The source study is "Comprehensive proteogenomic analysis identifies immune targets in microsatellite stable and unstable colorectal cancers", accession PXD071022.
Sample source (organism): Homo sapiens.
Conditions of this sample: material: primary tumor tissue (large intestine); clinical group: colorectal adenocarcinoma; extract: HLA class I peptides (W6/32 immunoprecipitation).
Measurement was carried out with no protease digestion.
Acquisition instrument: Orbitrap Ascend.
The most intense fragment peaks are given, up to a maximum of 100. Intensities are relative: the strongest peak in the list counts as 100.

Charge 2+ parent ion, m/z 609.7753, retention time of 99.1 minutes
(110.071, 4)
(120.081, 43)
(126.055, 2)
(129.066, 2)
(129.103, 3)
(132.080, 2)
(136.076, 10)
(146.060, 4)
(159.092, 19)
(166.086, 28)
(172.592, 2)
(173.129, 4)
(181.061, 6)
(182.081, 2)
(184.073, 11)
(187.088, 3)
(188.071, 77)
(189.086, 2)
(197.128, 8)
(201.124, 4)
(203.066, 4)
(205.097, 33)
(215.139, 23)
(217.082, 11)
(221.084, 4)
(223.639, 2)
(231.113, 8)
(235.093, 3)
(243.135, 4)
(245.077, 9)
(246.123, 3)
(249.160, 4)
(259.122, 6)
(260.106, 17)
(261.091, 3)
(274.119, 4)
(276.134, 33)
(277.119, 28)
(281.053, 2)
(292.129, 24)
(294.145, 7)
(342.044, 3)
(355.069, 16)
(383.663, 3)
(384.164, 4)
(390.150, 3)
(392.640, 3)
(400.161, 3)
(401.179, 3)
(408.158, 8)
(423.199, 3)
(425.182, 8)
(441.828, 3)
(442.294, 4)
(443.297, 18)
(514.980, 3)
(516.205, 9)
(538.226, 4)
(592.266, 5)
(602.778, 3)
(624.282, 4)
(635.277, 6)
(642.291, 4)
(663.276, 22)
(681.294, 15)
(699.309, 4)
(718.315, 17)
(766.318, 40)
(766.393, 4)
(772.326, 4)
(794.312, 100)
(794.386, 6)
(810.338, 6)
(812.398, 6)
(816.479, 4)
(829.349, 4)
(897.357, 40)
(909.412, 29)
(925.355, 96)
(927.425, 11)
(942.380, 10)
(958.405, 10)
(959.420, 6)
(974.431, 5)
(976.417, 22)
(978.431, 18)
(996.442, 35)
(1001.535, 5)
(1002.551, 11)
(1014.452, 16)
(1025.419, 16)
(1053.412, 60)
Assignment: ELFDHGLDSW
Certainty: almost certain, 99%
PTMs: none; Chemical formula: C56H75N13O18; Monoisotopic mass: 1217.5353 Da; Error: +0.6 ppm; Share of listed intensity explained: 27%; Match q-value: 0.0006; Protein match: Ethanolaminephosphotransferase 1 (SELENOI, Q9C0D9); Residues: 122-131; Taxon: Homo sapiens; Residues the ladder does not order: E1-L2, D4-H5
Ions assigned: imm(F) (120.081), b9-H2O+ (996.442), y1+ (205.097), b8-H2O+ (909.412), y2+ (292.129), a2+ (215.139), y8+ (976.417), imm(W) (159.092), b9+ (1014.452), b6-H2O+ (681.294), b8+ (927.425), y8-H2O+ (958.405), b7-H2O+ (794.386), b7+ (812.398), b6+ (699.309), y2-H2O+ (274.119), b5-H2O+ (624.282), imm(H) (110.071), b5+ (642.291), y7+ (829.349), b2+ (243.135), int. DHGL (423.199), int. FDH (400.161), y1-H2O+ (187.088)
Probable second peptide in the scan: DEDRFMMQF, charge 2, m/z 609.75; its peaks: y1+ (166.086), b2+ (245.077), y2+ (294.145), b4+ (516.205), b5+ (663.276), b6+ (794.312), b7+ (925.355), y7+ (974.431), b8+ (1053.412)